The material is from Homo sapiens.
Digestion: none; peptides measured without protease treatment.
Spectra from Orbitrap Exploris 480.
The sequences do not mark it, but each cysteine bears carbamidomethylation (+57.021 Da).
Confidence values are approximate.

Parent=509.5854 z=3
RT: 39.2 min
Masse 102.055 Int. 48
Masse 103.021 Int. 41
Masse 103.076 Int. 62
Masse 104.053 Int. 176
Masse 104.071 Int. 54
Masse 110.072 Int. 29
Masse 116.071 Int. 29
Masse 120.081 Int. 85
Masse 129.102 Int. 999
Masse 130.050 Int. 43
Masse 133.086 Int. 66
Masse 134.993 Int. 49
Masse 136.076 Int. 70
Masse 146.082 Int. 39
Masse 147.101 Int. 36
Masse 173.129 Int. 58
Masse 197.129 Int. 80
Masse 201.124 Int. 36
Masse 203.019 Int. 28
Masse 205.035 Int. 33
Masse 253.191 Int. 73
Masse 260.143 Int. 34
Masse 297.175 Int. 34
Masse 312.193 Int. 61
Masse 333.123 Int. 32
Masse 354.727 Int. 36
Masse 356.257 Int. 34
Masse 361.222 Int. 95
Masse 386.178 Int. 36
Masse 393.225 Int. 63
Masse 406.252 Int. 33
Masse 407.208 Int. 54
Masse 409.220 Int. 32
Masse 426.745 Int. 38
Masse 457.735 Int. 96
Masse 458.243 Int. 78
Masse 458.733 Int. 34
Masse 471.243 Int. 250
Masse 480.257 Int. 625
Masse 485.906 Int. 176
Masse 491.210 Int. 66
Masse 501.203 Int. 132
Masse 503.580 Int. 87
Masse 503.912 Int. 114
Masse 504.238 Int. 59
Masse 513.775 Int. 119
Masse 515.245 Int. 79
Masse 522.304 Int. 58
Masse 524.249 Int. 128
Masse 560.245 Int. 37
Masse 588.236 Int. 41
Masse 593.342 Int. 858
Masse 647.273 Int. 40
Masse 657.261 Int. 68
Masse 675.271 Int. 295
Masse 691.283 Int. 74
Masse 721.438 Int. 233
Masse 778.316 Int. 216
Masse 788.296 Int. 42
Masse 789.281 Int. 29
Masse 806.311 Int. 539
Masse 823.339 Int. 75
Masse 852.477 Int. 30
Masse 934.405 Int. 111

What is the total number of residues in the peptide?
Peptide length = 13 residues.

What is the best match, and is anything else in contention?
DNRDSSMKLSFRA
Probability correct: 99%

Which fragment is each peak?
104.053 (imm. M) | 120.081 (imm. F) | 173.129 (int. LS-CO) | 201.124 (int. LS) | 260.143 (int. MK) | 297.175 (y5^2) | 361.222 (y6^2) | 386.178 (b3) | 393.225 (y3) | 426.745 (y7^2) | 471.243 (y12^3) | 480.257 (y4) | 501.203 (b4) | 503.580 (prec-H2O^3) | 503.912 (prec-NH3^3) | 513.775 (y9^2) | 515.245 (b9-H2O^2) | 524.249 (b9^2) | 560.245 (a5) | 588.236 (b5) | 593.342 (y5) | 647.273 (a6) | 657.261 (b6-H2O) | 675.271 (b6) | 721.438 (y6) | 778.316 (a7) | 788.296 (b7-H2O) | 789.281 (b7-NH3) | 806.311 (b7) | 852.477 (y7) | 934.405 (b8)